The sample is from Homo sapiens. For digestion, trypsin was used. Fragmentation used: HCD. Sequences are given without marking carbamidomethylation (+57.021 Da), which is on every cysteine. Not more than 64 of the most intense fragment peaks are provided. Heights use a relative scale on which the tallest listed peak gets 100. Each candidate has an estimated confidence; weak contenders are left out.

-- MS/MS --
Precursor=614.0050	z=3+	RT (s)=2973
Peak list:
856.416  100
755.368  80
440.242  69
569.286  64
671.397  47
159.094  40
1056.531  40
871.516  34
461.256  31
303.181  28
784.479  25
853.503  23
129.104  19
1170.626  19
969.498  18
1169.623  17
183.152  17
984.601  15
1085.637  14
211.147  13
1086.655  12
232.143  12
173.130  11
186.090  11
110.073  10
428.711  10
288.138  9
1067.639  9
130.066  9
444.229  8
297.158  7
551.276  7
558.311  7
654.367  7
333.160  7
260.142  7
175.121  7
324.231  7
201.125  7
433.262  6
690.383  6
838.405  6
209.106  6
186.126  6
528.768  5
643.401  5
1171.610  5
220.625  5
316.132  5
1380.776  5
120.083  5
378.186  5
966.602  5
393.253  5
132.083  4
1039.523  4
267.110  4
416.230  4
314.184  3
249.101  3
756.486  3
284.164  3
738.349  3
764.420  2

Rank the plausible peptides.
KGQFPILSITWEHAGR
How sure: very high, 99%

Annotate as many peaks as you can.
y(1) 175.121 | y(2) 232.143 | y(3) 303.181 | y(4) 440.242 | y(4)(2+) 220.625 | y(5) 569.286 | y(6) 755.368 | y(6)(2+) 378.186 | y(7) 856.416 | y(7)(2+) 428.711 | y(8) 969.498 | y(9) 1056.531 | y(9)(2+) 528.768 | y(10) 1169.623 | y(12)(2+) 690.383 | b(2) 186.126 | b(3) 314.184 | b(4) 461.256 | b(5) 558.311 | b(6) 671.397 | b(7) 784.479 | b(8) 871.516 | b(9) 984.601 | b(10) 1085.637 | y(5)-H2O 551.276 | y(7)-H2O 838.405 | b(3)-NH3 297.158 | b(4)-NH3 444.229 | b(6)-NH3 654.367 | b(8)-H2O 853.503 | b(10)-H2O 1067.639 | a(4) 433.262 | a(6) 643.401 | a(7) 756.486 | internal-LS-CO 173.130 | internal-PI-CO 183.152 | internal-GQ 186.090 | internal-LS 201.125 | internal-HA 209.106 | internal-PI 211.147 | internal-EH-H2O 249.101 | internal-TW-CO 260.142 | internal-EH 267.110 | internal-TW 288.138 | internal-WE 316.132 | internal-PIL 324.231 | internal-GQF 333.160 | imm. H 110.073 | imm. F 120.083 | imm. W 159.094 | y(10) iso1 1170.626

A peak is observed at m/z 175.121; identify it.
The peak at m/z 175.121 is assigned to y(1), which represents the last residue (R), charge 1+.

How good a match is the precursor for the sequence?
Error +7.6 ppm vs. calculated m/z 614.0003.